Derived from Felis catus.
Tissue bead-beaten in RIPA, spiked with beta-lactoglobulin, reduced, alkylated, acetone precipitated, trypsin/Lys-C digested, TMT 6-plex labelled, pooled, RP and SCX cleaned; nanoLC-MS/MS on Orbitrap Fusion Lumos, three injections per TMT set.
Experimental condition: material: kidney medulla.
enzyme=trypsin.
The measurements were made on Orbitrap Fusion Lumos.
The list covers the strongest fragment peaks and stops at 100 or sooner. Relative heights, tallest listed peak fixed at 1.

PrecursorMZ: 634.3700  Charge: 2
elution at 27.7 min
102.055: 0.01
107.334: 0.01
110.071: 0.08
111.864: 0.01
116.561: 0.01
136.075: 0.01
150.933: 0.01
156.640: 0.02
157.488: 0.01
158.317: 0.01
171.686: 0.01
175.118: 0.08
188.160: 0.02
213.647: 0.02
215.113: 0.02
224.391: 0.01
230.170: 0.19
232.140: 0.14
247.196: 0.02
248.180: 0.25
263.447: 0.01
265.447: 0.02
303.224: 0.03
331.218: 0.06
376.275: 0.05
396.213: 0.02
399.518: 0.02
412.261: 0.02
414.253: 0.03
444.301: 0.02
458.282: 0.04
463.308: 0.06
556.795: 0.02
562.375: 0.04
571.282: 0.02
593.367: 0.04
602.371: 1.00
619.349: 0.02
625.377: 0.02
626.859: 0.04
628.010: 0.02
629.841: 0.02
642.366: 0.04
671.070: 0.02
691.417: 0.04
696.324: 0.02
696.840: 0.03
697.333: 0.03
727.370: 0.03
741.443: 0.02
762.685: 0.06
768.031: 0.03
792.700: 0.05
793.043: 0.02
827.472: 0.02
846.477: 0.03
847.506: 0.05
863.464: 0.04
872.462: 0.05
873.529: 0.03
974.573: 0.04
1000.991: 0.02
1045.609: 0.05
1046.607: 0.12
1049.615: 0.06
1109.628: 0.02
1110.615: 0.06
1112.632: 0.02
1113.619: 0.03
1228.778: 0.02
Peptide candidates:
* (+229.16)-TM(+15.99)VEVSK(+229.16) | 90%
Molecular formula: C49[13C]8H100N10[15N]2O17S | Error: -0.4 ppm | Share of listed intensity explained: 43% | Bond coverage: 5 of 6 | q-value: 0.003 | From protein: Tetratricopeptide repeat protein 38 (TTC38, A0ABI8A2Z4) | Taxon: Felis catus | Order taken from the database: M2-V3
Annotated peaks: 376.275 -> y1 +K(+229.16) | 463.308 -> y2 +S | 562.375 -> y3 +V | 691.417 -> y4 +E | 331.218 -> b1 +(+229.16)-T | 873.529 -> y6-CH4SO | 414.253 -> b2-CH4SO | 642.366 -> b4-CH4SO | 303.224 -> a1 | 602.371 -> precursor-CH4SO 2+ | 102.055 -> immonium E | 230.170 -> whole tag